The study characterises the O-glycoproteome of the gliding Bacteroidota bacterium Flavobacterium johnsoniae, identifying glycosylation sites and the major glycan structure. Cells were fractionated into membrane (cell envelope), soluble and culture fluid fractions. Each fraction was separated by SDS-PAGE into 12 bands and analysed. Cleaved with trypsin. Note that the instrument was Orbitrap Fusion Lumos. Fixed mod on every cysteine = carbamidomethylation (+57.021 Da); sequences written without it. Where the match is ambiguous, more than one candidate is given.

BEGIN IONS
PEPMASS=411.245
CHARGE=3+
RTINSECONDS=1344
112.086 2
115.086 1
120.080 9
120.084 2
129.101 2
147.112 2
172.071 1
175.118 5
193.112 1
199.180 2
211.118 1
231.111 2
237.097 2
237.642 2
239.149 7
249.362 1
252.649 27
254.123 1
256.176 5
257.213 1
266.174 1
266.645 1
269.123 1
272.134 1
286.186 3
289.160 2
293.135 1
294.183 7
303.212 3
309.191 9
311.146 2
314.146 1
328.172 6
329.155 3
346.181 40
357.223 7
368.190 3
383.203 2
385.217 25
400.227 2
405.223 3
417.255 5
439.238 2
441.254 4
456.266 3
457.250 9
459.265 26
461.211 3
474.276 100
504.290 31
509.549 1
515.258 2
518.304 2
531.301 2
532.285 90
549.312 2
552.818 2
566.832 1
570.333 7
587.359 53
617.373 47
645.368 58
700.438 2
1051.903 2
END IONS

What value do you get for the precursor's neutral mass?
The value is 1230.713 Da, the product of (m/z − 1.00728) and 3.

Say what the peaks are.
  147.112 y1+ +K
  303.212 y2+ +R
  417.255 y3+ +N
  474.276 y4+ +G
  237.642 y4++
  587.359 y5+ +I
  294.183 y5++
  700.438 y6+ +I
  566.832 y9++ +REF
  256.176 b2+ +VR
  385.217 b3+ +E
  193.112 b3++
  532.285 b4+ +F
  266.645 b4++
  645.368 b5+ +I
  129.101 y1-H2O+
  286.186 y2-NH3+
  400.227 y3-NH3+
  456.266 y4-H2O+
  457.250 y4-NH3+
  570.333 y5-NH3+
  239.149 b2-NH3+
  120.080 b2-NH3++
  368.190 b3-NH3+
  515.258 b4-NH3+
  357.223 a3+
  504.290 a4+
  617.373 a5+
  172.071 int GN
  328.172 int GNR
  441.254 int IGNR
  112.086 Imm-R-NH3

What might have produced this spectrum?
VREFIIGNRK
Reliability: firm

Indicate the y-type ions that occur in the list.
y1, y2, y3, y4, y5, y6 and y9.

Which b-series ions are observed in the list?
b2, b3, b4 and b5.